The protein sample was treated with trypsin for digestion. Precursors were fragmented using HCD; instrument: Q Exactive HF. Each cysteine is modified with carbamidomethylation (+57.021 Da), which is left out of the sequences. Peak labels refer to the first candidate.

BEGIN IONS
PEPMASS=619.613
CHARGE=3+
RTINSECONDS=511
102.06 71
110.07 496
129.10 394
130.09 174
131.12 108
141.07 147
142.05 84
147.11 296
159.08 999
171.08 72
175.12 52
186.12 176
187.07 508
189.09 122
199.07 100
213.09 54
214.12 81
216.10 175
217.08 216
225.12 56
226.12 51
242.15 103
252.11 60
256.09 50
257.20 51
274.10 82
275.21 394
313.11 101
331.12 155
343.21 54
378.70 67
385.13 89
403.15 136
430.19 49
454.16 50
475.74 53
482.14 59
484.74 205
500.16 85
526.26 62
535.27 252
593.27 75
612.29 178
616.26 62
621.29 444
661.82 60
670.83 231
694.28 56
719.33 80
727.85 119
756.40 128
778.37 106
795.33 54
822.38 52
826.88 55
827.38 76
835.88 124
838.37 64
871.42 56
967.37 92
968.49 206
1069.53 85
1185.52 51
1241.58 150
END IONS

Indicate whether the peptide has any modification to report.
Yes, it bears deamidation on N1.

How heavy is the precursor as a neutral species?
Subtract 1.00728 from the m/z and multiply the result by 3: 1855.817 Da.

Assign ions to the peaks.
- y1 +K, 147.11
- y2 +K, 275.21
- y6, 756.40
- y6++, 378.70
- y7 +D, 871.42
- y8 +P, 968.49
- y8++, 484.74
- y9 +T, 1069.53
- y9++, 535.27
- y11 +GD, 1241.58
- y11++, 621.29
- y12++ +V, 670.83
- y13++ +N, 727.85
- y14++ +T, 778.37
- y15++ +D, 835.88
- b2 +N(deam)A, 187.07
- b4 +DT, 403.15
- b6 +NV, 616.26
- y1-H2O, 129.10
- y1-NH3, 130.09
- y2-H2O, 257.20
- y8-H2O++, 475.74
- y9-H2O++, 526.26
- y11-H2O++, 612.29
- y12-H2O++, 661.82
- y13-NH3++, 719.33
- y15-H2O++, 826.88
- b4-H2O, 385.13
- b5-NH3, 500.16
- a2, 159.08
- a3, 274.10
- internal NV-CO, 186.12
- internal DT-CO, 189.09
- internal DT-H2O, 199.07
- internal PD, 213.09
- internal NV, 214.12
- internal TN, 216.10
- internal DT, 217.08
- internal DTN-H2O, 313.11
- internal DTN, 331.12
- internal DTNV, 430.19
- internal PDHTQD, 694.28
- H immonium, 110.07
- y15-H2O++ isotope, 827.38

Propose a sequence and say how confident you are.
N(deam)ADTNVGDTPDHTQDKK - highly likely, 95%